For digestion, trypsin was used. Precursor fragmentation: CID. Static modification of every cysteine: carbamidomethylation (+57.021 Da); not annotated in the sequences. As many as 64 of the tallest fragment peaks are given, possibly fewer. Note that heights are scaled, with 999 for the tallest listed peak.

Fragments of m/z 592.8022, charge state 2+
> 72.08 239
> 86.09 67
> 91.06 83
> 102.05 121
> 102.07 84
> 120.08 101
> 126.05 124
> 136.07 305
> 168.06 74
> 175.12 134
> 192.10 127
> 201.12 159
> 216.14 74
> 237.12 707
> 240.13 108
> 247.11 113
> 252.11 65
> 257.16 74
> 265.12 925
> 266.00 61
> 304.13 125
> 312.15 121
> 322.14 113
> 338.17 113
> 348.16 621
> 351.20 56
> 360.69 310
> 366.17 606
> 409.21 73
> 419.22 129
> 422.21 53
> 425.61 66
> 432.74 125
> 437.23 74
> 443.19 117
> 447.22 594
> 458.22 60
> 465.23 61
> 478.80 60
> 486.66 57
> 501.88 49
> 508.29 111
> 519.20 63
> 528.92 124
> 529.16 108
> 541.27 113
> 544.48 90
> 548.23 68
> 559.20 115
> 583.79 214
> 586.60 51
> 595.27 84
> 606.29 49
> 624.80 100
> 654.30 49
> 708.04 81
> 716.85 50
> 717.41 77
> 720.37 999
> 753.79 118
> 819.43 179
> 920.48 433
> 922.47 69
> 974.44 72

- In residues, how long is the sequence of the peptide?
  10 residues in total.

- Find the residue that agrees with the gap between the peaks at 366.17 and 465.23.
  Observed 99.06, residue mass 99.07, matched to valine (V).

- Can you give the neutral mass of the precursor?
  M = (m/z − 1.00728) × 2 = 1183.590 Da.

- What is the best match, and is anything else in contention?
  1) TYTVPDVYAR	0.99

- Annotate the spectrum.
  175.12 → y1
508.29 → y4
720.37 → y6
360.69 → y6 2+
819.43 → y7
920.48 → y8
265.12 → b2
366.17 → b3
465.23 → b4
606.29 → y5-NH3
247.11 → b2-H2O
348.16 → b3-H2O
447.22 → b4-H2O
237.12 → a2
338.17 → a3
583.79 → parent-H2O 2+
201.12 → int. TV
72.08 → imm. V
136.07 → imm. Y

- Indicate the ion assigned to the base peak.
  That's y6 at m/z 720.37, in other words the last 6 residues (PDVYAR), charge 1+.

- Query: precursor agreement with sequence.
  m/z (calc) = 592.8009; error = +2.1 ppm.